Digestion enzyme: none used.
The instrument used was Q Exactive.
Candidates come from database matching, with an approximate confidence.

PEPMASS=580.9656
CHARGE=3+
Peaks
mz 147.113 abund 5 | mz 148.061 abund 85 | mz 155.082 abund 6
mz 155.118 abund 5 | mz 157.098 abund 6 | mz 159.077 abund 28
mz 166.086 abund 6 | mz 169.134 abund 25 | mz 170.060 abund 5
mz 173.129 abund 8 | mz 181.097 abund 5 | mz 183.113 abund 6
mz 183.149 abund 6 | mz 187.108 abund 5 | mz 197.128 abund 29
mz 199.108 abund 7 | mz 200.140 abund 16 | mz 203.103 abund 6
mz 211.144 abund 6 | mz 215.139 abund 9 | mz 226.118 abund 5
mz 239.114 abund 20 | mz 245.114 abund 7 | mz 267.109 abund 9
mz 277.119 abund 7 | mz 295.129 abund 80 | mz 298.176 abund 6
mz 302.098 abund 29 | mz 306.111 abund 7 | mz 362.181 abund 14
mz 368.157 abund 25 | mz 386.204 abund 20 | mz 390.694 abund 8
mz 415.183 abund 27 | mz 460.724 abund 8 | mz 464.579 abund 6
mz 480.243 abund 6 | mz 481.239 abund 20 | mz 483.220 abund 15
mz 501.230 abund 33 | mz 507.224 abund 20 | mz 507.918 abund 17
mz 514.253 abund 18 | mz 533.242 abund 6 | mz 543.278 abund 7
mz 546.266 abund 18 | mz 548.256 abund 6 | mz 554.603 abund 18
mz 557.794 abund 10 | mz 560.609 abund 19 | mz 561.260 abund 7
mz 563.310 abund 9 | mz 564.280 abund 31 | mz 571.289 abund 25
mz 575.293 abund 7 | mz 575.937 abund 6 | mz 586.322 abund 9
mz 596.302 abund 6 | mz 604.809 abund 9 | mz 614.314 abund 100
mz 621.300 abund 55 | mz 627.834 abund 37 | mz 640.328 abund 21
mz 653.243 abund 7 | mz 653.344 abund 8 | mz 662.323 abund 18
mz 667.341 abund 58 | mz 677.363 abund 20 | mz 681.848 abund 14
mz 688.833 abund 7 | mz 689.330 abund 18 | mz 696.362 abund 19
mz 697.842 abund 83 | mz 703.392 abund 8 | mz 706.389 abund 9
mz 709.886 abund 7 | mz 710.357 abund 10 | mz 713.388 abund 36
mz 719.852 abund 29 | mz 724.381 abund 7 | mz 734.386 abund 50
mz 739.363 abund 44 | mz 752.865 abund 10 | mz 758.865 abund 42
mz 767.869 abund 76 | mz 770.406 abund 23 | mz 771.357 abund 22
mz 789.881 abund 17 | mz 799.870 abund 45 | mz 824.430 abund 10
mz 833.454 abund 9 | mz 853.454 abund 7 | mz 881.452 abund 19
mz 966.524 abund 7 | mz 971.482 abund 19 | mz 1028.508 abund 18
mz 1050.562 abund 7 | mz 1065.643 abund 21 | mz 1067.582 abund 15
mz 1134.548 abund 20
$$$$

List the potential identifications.
AKADDIVGPVTHEIFE
Certainty: very strong
Not ruled out: -

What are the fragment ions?
148.061 (y1), 183.113 (b2-NH3), 200.140 (b2), 277.119 (y2-H2O), 295.129 (y2), 298.176 (int(PVT)), 302.098 (int(ADD)), 368.157 (int(THE)), 386.204 (b4), 415.183 (int(ADDI)), 481.239 (int(THEI)), 483.220 (b5-H2O), 501.230 (b5), 564.280 (int(PVTHE)), 575.293 (p-NH3³⁺), 586.322 (a6), 596.302 (b6-H2O), 614.314 (b6), 667.341 (b13²⁺), 677.363 (int(PVTHEI)), 696.362 (b7-NH3), 713.388 (b7), 770.406 (b8), 966.524 (b10), 971.482 (y8), 1028.508 (y9), 1067.582 (b11)